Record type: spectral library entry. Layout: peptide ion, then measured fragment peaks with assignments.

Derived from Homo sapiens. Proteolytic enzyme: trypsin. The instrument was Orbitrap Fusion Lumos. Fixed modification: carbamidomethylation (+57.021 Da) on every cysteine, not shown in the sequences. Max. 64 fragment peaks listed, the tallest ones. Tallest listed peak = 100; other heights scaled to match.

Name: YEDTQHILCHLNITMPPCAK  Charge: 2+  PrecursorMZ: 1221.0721
[168.0654 5] | [193.3600 3] | [204.0854 5]
[257.3518 3] | [334.2302 4] | [355.1449 8] = PPC internal
[357.8117 4] | [400.9235 4] | [426.1800 4] = PPCA internal
[444.1856 8] | [475.2313 12] = y4 | [554.2768 9]
[572.2856 100] = y5 | [703.3289 10] = y6 | [746.3188 5]
[774.3067 5] = b6 | [804.3773 7] = y7 | [859.3848 4]
[887.3824 13] = b7 | [902.9623 5] = y15^2 | [1000.4735 8] = b8
[1017.5009 6] = y17^2 | [1160.4999 7] = b9 | [1212.0786 6] = prec-18^2
[1281.6562 8] = y11 | [1297.5544 6] = b10 | [1410.6251 6] = b11
[1441.6742 7] = y12 | [1524.6921 9] = b12 | [1554.7312 5] = y13
[1555.7577 5] | [1637.7510 6] = b13 | [1720.7891 8] = b14-18
[1738.7794 5] | [1826.8571 5] | [1851.8693 7] = b15-18
[1869.8462 21] = b15
Confidence: 99%

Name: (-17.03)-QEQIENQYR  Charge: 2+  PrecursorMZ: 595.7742
[110.0708 10] | [120.0805 4] | [129.0655 5]
[129.1016 23] | [136.0755 4] = Imm-Y | [143.1172 14]
[171.1126 5] | [175.1183 23] = y1 | [178.2212 4]
[197.1281 15] | [209.1398 4] | [213.0862 7] = a2
[214.1539 4] | [215.1383 5] = IE-28 internal | [223.1542 4]
[225.0974 8] | [229.1178 6] | [230.1141 5] = EQ-28 internal
[237.1334 3] | [241.0809 21] = b2 | [243.1343 4] = IE internal
[251.1502 5] | [258.1073 12] = EQ internal | [303.1768 17]
[338.1824 21] = y2 | [341.1460 7] = a3 | [351.1297 6] = b3-18
[352.1149 4] = b3-17 | [352.1619 5] | [369.1399 92] = b3
[419.1961 4] | [426.2347 4] | [454.2267 5] = a4
[466.2422 9] = y3 | [466.7349 7] = y7-18^2 | [467.2344 8] = y7-18^2 isotope
[482.2209 5] = b4 | [505.2337 8] | [562.2744 4] = y4-18
[563.2577 5] = y4-17 | [567.2817 4] | [577.2785 3]
[580.2831 47] = y4 | [604.3048 7] | [662.3191 3]
[691.3155 9] = y5-18 | [692.2999 16] = y5-17 | [705.3527 8]
[709.3243 100] = y5 | [720.2948 4] | [727.2470 4]
[787.3831 3] | [792.3837 20] | [820.4067 4]
[822.4088 39] = y6 | [832.4093 5] | [838.4135 5]
[859.4452 3] | [907.4084 23] | [933.4321 5] = y7-17
[934.4572 3] | [948.4652 9] | [1020.4954 7]
[1021.4839 4]
Confidence: 99%

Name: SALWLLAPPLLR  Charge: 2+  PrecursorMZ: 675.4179
[120.0803 4] | [126.1813 2] | [130.0647 2]
[131.0810 4] = a2 | [141.1009 3] | [154.8541 2]
[159.0762 6] = b2 | [159.0912 45] = Imm-W | [164.0895 2]
[175.1183 9] = y1 | [215.1387 4] | [227.1378 4]
[244.0901 3] | [254.1495 4] = b3-18 | [272.1617 14] = b3
[272.1731 13] = LW-28 internal | [300.1702 24] = LW internal | [368.2326 3]
[371.2088 3] = ALW internal | [385.2456 5] | [413.2528 9] = LWL internal
[430.2455 8] = a4 | [440.2292 11] = b4-18 | [458.2397 26] = b4
[484.2859 4] | [498.3355 5] = y4 | [526.2997 4]
[536.3729 3] | [543.3271 4] = a5 | [544.2479 3]
[553.3131 8] = b5-18 | [571.3225 17] = b5 | [578.3655 8] = y5-17
[595.3922 100] = y5 | [595.4998 5] | [616.2664 3]
[630.7902 3] | [642.3597 5] | [666.4281 77] = y6
[667.3080 4] | [683.3381 5] | [684.4091 8] = b6
[779.5128 92] = y7 | [892.5974 60] = y8 | [1078.6788 15] = y9
Confidence: 99%

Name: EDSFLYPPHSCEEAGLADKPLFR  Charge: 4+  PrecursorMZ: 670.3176
[157.1330 24] | [175.1187 14] = y1 | [185.1283 12]
[199.0705 10] | [199.1807 13] | [200.1033 9]
[201.1049 13] | [207.1125 20] | [227.1745 12]
[229.0986 11] | [233.1280 19] | [249.1607 10]
[261.1242 18] | [261.1585 9] | [300.1673 10]
[314.0986 16] = b3-18 | [325.1240 17] | [328.1618 17]
[332.1143 10] | [353.1198 9] | [415.1605 19]
[433.1732 17] | [443.1561 9] | [461.1669 34] = b4-18
[504.2856 20] | [532.3246 41] = y4 | [552.3150 11]
[552.8156 41] | [577.2852 24] = y15^3 | [609.6317 18] = y16^3
[641.9846 100] = y17^3 | [660.4168 23] = y5 | [667.3417 15]
[668.3441 22] | [696.3368 17] = y18^3 | [717.3307 17]
[763.3769 9] | [766.4093 14] | [767.4122 27]
[775.4459 17] = y6 | [790.8606 9] | [796.8942 10] = y14^2
[797.3885 12] = y14^2 isotope | [817.4647 16] | [846.4825 18] = y7
[865.4156 15] = y15^2 | [897.4485 20] | [898.4515 57]
[903.4055 10] | [911.9183 11] | [912.4034 14]
[912.9745 9] | [913.9436 38] = y16^2 | [962.4715 39] = y17^2
[965.3768 24] | [980.5165 16] | [986.5417 9]
[1010.5348 10] | [1011.5364 39] | [1013.5211 9]
[1079.5823 14] | [1082.5680 12] | [1111.4868 17]
[1139.5890 16]
Confidence: 99%

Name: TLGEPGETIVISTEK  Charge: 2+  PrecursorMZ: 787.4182
[143.1176 2] = LG-28 internal | [147.1124 3] = y1 | [155.0813 4] = PG internal
[159.0758 3] = GE-28 internal | [170.0439 2] | [171.1124 2] = LG internal
[178.1940 2] | [187.0711 9] = GE internal | [187.1437 100] = a2
[199.1799 4] | [213.0864 3] | [215.1387 40] = b2
[254.1500 3] = b3-18 | [256.1287 2] | [258.1442 3] = y2-18
[272.1604 37] = b3 | [282.1818 3] | [284.1240 16] = GEP internal
[284.1970 3] | [288.1188 3] = GET internal | [300.1561 4] = LGE internal
[314.2072 2] = TIV internal | [355.1989 3] | [357.1780 2]
[367.1612 6] | [373.2082 10] = a4 | [377.2024 4] = y3
[383.1931 5] = b4-18 | [385.1724 9] = PGET internal | [389.2151 7]
[401.2039 10] = b4 | [464.2355 19] = y4 | [470.2609 4]
[480.2463 8] = b5-18 | [498.2565 10] = b5 | [569.3270 3]
[577.3196 19] = y5 | [587.3223 21] = y11^2 | [597.3246 18] = PGETIV internal
[676.3887 20] = y6 | [684.3342 3] | [692.4002 3]
[704.3661 2] | [710.4080 10] | [770.4385 2]
[783.3918 3] | [789.4721 8] = y7 | [797.4393 3]
[819.3851 3] | [890.5198 15] = y8 | [896.4699 3]
[918.4547 3] | [944.4997 2] | [1005.4916 4]
[1009.5229 3] | [1019.5629 5] = y9 | [1027.5305 2]
[1076.5850 16] = y10 | [1106.5316 4] | [1155.6183 4] = y11-18
[1173.6370 91] = y11 | [1221.5522 4] | [1349.6211 10]
[1359.7012 21] = y13
Confidence: 99%